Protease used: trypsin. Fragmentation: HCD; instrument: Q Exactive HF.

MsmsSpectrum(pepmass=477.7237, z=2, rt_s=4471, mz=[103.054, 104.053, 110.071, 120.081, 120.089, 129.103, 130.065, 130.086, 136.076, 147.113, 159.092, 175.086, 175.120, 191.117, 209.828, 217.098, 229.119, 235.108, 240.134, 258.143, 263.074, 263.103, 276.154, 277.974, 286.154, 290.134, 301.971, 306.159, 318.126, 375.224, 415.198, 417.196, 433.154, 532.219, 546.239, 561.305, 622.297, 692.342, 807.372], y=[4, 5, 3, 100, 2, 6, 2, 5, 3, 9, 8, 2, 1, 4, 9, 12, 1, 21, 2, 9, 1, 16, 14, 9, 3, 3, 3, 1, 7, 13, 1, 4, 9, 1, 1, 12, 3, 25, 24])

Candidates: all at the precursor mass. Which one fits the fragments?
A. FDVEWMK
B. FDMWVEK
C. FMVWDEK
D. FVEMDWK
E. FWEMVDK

B - FDMWVEK.

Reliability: secure, 99%
Interpreted peaks: y1 147.11, y2 276.15, y3 375.22, y4 561.31, y5 692.34, y6 807.37, b2 263.10, y1-H2O 129.10, y1-NH3 130.09, y2-H2O 258.14, a2 235.11, int VE 229.12, int WV 286.15, int MW-CO 290.13, int MW 318.13, int WVE 415.20, int MWV 417.20, int DMW 433.15, int DMWV 532.22, int MWVE 546.24, imm M 104.05, imm F 120.08, imm W 159.09